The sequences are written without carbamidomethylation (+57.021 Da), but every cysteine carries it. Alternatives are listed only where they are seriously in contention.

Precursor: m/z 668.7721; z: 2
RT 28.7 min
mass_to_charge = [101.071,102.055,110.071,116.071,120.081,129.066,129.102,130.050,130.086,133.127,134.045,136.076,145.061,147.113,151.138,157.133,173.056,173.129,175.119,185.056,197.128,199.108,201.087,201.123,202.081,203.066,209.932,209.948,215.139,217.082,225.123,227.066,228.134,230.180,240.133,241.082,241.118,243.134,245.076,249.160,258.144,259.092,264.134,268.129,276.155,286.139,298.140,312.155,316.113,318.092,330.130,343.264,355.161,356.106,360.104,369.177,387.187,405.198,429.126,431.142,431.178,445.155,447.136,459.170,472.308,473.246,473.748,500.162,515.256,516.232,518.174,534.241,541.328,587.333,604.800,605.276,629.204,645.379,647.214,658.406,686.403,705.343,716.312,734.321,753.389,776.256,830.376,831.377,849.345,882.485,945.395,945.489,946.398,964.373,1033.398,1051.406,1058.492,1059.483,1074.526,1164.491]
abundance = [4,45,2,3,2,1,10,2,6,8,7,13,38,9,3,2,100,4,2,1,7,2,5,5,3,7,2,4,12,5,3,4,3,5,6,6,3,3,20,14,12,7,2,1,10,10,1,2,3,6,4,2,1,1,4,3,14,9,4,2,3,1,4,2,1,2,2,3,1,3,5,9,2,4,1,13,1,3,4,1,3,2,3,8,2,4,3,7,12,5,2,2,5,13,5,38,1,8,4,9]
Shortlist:
* [Carbamyl]-EISDDEAEEEK (99%)
Monoisotopic mass: 1335.5314 Da
Precursor mass error: -1.3 ppm
Explained intensity: 69%
Backbone bonds with an ion: 10 of 10
Precursor neutral mass: 1335.530 Da
Annotated peaks: y1 = 147.113, y2 = 276.155, y3 = 405.198, y4 = 534.241, y5 = 605.276, y6 = 734.321, y7 = 849.345, y8 = 964.373, y9 = 1051.406, y10 = 1164.491, b1 = 173.056, b2 = 286.139, y1-H2O = 129.102, y1-NH3 = 130.086, y3-H2O = 387.187, y4-H2O = 516.232, y6-H2O = 716.312, y9-H2O = 1033.398, b2-H2O = 268.129, b3-H2O = 355.161, a1 = 145.061, a2 = 258.144, internal-IS-CO = 173.129, internal-SD-H2O = 185.056, internal-EA = 201.087, internal-IS = 201.123, internal-SD = 203.066, internal-DE-CO = 217.082, internal-DE-H2O = 227.066, internal-EE-H2O = 241.082, internal-DE = 245.076, internal-EE = 259.092, internal-DEA = 316.113, internal-SDD = 318.092, internal-EAE = 330.130, internal-DDE = 360.104, internal-DDEA = 431.142, internal-ISDD = 431.178, internal-DEAE = 445.155, internal-SDDE = 447.136, internal-EAEE = 459.170, imm(E) = 102.055

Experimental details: The sample was prepared from Homo sapiens. The sample: material: T lymphocyte nuclei; extract: TiO2 phosphopeptide enrichment; silac mix: resting vs IL-2 stimulated 5 min. Proteins were proteolysed with trypsin. Peptide fragmentation: HCD.